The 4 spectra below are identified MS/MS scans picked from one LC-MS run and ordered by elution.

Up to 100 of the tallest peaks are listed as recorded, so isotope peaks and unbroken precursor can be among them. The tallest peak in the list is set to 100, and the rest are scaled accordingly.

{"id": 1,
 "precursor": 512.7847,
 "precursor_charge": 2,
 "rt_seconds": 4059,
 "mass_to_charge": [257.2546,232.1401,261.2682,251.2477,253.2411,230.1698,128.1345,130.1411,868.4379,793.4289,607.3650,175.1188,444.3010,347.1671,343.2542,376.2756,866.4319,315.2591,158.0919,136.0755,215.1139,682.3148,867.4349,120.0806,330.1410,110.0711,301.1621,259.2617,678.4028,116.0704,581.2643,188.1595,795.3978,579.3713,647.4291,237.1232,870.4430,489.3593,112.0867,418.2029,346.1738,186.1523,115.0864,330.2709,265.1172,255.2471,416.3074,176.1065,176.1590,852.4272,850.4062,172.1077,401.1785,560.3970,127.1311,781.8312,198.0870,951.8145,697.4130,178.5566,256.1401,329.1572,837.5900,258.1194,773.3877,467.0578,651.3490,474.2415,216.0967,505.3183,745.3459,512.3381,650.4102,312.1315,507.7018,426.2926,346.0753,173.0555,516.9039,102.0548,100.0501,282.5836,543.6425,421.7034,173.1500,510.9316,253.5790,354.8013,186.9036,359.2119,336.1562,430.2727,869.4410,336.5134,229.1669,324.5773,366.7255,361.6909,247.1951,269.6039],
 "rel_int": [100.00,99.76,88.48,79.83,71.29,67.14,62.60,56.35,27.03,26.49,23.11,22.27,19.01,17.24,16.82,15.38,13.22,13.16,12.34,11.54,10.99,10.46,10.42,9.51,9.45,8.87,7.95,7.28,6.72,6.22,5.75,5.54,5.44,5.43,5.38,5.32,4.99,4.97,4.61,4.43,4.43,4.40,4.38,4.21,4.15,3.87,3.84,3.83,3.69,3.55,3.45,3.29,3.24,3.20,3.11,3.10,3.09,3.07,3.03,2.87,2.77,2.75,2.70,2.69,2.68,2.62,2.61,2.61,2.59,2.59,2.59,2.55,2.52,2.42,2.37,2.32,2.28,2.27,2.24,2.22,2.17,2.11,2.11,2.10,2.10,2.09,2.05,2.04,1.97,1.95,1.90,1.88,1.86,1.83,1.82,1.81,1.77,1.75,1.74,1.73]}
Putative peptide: [TMT6plex]-LTYAN[Deamidated]GR (99%)
Chemical formula: C42[13C]4H74N11[15N]O14; Calculated mass: 1023.5552 Da; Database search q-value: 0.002; Stretches of unproven order: none
Identified fragments:
y1 175.1188
y2 232.1401
y3 347.1671
y4 418.2029
y5 581.2643
y6 682.3148
b1 343.2542
b2 444.3010
b3 607.3650
b4 678.4028
b5 793.4289
y1-NH3 158.0919
y2-NH3 215.1139
y3-H2O 329.1572
y3-NH3 330.1410
y4-NH3 401.1785
b2-H2O 426.2926
a1 315.2591
a2 416.3074
a3 579.3713
a4 650.4102
internal TYA 336.1562
immonium R-NH3 112.0867
immonium Y 136.0755
cleaved tag 230.1698
reporter 127.1311
reporter 128.1345
reporter 130.1411

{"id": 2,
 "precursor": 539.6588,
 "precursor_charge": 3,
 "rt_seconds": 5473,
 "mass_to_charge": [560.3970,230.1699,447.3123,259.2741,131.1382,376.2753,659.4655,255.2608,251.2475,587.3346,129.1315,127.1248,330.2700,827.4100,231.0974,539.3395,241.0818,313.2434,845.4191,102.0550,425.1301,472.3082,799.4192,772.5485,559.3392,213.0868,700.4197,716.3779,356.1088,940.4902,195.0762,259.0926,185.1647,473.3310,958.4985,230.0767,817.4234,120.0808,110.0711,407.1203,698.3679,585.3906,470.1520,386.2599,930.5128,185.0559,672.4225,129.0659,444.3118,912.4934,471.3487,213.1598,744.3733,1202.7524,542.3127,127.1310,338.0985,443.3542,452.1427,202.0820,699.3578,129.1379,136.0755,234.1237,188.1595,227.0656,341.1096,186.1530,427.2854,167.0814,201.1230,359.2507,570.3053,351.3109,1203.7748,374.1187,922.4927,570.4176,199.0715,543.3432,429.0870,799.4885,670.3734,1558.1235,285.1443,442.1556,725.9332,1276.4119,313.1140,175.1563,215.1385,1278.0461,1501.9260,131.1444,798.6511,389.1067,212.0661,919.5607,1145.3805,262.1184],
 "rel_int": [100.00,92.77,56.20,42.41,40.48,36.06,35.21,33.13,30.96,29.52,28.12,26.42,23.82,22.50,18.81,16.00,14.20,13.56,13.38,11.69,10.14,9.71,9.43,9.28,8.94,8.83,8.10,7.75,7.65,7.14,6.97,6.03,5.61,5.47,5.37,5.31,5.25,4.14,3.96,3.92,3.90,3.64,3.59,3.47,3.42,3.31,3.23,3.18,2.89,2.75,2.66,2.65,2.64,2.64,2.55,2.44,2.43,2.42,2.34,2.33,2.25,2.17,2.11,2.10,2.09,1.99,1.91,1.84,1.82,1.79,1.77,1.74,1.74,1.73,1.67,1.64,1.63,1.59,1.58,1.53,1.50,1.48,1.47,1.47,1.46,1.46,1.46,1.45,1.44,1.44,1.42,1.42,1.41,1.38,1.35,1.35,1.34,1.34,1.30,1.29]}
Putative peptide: EEDNK[TMT6plex]LVLAK[TMT6plex] (99%)
Chemical formula: C66[13C]8H127N15[15N]2O22; Calculated mass: 1615.9551 Da; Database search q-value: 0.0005; Stretches of unproven order: N4-K5
Identified fragments:
y1 376.2753
y2 447.3123
y3 560.3970
y4 659.4655
y5 772.5485
b2 259.0926
b3 374.1187
b5 845.4191
b6 958.4985
y1-NH3 359.2507
b2-H2O 241.0818
b3-H2O 356.1088
b4-H2O 470.1520
b5-H2O 827.4100
b6-H2O 940.4902
a1 102.0550
a2 231.0974
a5 817.4234
a6 930.5128
internal LV-CO 185.1647
internal DN-CO 202.0820
internal LV 213.1598
internal DN 230.0767
internal K[TMT6plex]L-CO 443.3542
internal NK[TMT6plex]-CO 444.3118
internal K[TMT6plex]L 471.3487
internal NK[TMT6plex] 472.3082
internal K[TMT6plex]LV 570.4176
internal NK[TMT6plex]L 585.3906
internal DNK[TMT6plex] 587.3346
internal DNK[TMT6plex]L 700.4197
internal EDNK[TMT6plex] 716.3779
cleaved tag 230.1699
reporter 127.1248
reporter 127.1310
reporter 129.1315
reporter 129.1379
reporter 131.1382
reporter 131.1444

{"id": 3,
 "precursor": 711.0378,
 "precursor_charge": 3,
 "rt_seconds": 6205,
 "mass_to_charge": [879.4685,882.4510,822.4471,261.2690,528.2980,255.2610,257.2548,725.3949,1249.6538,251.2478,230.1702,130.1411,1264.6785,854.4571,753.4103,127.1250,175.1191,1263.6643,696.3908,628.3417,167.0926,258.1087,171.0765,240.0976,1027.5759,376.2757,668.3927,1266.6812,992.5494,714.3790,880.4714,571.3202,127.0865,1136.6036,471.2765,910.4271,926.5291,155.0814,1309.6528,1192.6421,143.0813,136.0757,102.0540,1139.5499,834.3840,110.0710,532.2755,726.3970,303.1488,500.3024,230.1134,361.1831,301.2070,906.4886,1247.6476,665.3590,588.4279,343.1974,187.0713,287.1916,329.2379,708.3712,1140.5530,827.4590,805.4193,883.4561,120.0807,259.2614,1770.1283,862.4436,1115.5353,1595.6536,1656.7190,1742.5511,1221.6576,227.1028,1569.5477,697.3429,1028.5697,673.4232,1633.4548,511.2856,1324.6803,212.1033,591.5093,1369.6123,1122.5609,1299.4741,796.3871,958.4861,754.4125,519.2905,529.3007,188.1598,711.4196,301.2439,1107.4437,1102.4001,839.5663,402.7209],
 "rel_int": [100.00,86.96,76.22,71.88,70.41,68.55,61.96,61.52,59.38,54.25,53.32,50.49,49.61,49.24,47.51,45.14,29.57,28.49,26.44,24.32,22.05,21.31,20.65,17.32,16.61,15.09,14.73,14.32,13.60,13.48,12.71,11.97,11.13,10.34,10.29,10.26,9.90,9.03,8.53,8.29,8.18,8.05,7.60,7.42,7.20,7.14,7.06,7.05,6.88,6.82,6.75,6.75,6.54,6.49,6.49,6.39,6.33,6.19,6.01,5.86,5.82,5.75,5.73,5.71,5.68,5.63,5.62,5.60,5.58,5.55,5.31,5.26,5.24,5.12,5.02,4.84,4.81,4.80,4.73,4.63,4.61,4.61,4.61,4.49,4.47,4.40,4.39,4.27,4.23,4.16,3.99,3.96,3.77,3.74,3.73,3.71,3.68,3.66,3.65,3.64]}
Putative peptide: [TMT6plex]-GPSGPAGEP[Oxidation]GSLGPPGPIGER (90%)
Chemical formula: C89[13C]4H148N25[15N]O31; Calculated mass: 2130.0908 Da; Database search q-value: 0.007; Stretches of unproven order: P2-S3, P5-A6, G10-S11, P17-I18, G19-E20
Identified fragments:
y1 175.1191
y3 361.1831
y5 571.3202
y6 628.3417
y7 725.3949
y8 822.4471
y9 879.4685
y10 992.5494
y12 1136.6036
y13 1249.6538
b1 287.1916
b3 471.2765
b4 528.2980
b6 696.3908
b7 753.4103
b8 882.4510
b11 1139.5499
b13 1309.6528
y7-NH3 708.3712
y8-NH3 805.4193
y8-H2O(2+) 402.7209
y9-NH3 862.4436
a4 500.3024
a6 668.3927
a8 854.4571
internal GP-CO 127.0865
internal P[Oxidation]G-CO 143.0813
internal GP 155.0814
internal P[Oxidation]G 171.0765
internal GE 187.0713
internal AGE-H2O 240.0976
internal AGE 258.1087
internal PPGPIG 519.2905
immonium E 102.0540
cleaved tag 230.1702
reporter 127.1250
reporter 130.1411
b4 isotope 529.3007
y7 isotope 726.3970
b7 isotope 754.4125
y9 isotope 880.4714
b8 isotope 883.4561
b11 isotope 1140.5530

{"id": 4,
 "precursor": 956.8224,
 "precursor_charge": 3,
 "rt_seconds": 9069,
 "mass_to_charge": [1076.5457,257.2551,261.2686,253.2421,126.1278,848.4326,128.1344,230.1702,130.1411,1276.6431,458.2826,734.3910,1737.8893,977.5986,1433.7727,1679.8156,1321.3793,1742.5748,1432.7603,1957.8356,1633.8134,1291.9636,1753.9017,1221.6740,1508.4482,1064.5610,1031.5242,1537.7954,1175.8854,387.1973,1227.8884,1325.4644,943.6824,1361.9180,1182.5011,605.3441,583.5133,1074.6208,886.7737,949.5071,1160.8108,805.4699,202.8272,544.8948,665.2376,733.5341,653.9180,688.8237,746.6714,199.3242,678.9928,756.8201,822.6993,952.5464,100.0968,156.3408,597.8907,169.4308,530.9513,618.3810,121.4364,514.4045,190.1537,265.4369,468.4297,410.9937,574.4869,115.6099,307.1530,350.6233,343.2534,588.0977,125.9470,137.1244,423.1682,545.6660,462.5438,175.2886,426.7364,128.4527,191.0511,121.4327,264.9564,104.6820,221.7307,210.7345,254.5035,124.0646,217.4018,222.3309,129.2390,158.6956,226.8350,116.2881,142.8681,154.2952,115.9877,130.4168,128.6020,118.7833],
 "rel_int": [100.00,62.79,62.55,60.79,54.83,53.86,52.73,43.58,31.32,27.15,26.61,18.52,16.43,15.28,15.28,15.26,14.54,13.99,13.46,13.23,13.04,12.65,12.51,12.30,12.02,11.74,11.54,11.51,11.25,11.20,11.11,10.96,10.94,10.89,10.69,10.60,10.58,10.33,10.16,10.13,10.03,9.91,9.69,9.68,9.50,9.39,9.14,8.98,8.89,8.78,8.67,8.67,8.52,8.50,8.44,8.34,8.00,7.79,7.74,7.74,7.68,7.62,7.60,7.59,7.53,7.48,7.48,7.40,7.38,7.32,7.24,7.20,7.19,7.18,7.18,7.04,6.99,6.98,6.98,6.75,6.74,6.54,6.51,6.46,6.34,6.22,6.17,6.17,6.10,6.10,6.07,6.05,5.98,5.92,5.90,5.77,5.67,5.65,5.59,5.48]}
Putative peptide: [TMT6plex]-IDFENIDISC[Carbamidomethyl]PNN[Deamidated]EEDK[TMT6plex]K[TMT6plex] (85%); [TMT6plex]-IDFENIDISC[Carbamidomethyl]PN[Deamidated]NEEDK[TMT6plex]K[TMT6plex] (10%)
Chemical formula: C115[13C]12H201N26[15N]3O43S; Calculated mass: 2867.4467 Da; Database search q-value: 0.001; Stretches of unproven order: I6-D7, P11-N12, N13-E14, E15-D16
Identified fragments (best match):
y2 733.5341
y4 977.5986
y6 1221.6740
y8 1432.7603
y10 1679.8156
b1 343.2534
b2 458.2826
b3 605.3441
b4 734.3910
b5 848.4326
b7 1076.5457
b9 1276.6431
cleaved tag 230.1702
reporter 126.1278
reporter 128.1344
reporter 130.1411
y8 isotope 1433.7727

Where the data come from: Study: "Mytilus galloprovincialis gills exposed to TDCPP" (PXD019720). The sample was prepared from Mytilus galloprovincialis. The sample: run type: fraction series; material: gills; mixed conditions: control, solvent control (acetone) and TDCPP 10 µg/L at 7 and 28 days; extract: high pH reversed-phase peptide fraction; fraction: fraction 3. Proteins were subjected to digestion with trypsin. Spectra from LTQ Orbitrap Elite.